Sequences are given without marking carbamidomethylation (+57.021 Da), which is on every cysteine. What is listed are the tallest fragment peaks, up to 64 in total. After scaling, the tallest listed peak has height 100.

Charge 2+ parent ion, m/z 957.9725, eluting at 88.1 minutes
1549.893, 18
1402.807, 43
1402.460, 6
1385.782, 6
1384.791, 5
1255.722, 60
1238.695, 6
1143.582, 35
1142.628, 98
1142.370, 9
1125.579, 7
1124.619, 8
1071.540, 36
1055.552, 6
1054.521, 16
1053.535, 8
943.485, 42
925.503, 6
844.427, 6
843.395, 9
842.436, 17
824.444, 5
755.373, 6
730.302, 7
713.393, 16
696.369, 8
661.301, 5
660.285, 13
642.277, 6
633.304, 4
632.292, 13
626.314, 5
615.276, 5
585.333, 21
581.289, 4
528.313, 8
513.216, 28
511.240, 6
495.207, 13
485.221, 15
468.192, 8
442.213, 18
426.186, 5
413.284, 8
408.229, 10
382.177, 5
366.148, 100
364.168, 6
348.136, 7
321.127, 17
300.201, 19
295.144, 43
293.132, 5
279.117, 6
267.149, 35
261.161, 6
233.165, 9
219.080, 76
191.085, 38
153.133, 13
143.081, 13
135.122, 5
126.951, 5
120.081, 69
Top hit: SMFFFLAQTEQGDIFK[Label:13C(6)]
Confidence in the match: confident
Runners-up: -
Precursor error: -1.3 ppm; Explained intensity: 63%; Bonds covered: 13 of 15; Protein match: Splicing factor 3B subunit 3 (SF3B3, Q15393); Position in protein: 297-312; Neutral mass: 1913.930 Da
Annotated peaks: 153.133 -> y1+ | 300.201 -> y2+ | 413.284 -> y3+ | 528.313 -> y4+ | 585.333 -> y5+ | 713.393 -> y6+ | 842.436 -> y7+ | 943.485 -> y8+ | 1071.540 -> y9+ | 219.080 -> b2+ | 366.148 -> b3+ | 513.216 -> b4+ | 660.285 -> b5+ | 135.122 -> y1-H2O+ | 696.369 -> y6-NH3+ | 1053.535 -> y9-H2O+ | 1054.521 -> y9-NH3+ | 348.136 -> b3-H2O+ | 495.207 -> b4-H2O+ | 642.277 -> b5-H2O+ | 191.085 -> a2+ | 485.221 -> a4+ | 632.292 -> a5+ | 233.165 -> internal-FL-CO | 261.161 -> internal-FL | 267.149 -> internal-FF-CO | 279.117 -> internal-MF | 295.144 -> internal-FF | 408.229 -> internal-FFL | 426.186 -> internal-MFF | 442.213 -> internal-FFF | 120.081 -> imm(F) | 633.304 -> a5+ M+1

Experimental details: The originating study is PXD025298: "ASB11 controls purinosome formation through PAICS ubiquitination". Biological source: Homo sapiens. Recorded for this sample: material: kidney cells; treatment: proteasome inhibitor MG132; dose: 1 mM; time: 16 hours; medium: SILAC DMEM with 10% dialyzed fetal bovine serum; extract: K-ε-GG ubiquitin remnant peptide enrichment; method: SILAC (heavy Arg10/Lys6 vs light), Orbitrap Elite; silac mix: ASB11 overexpression (heavy) vs empty vector (light). The digestion used trypsin. Precursor fragmentation: HCD.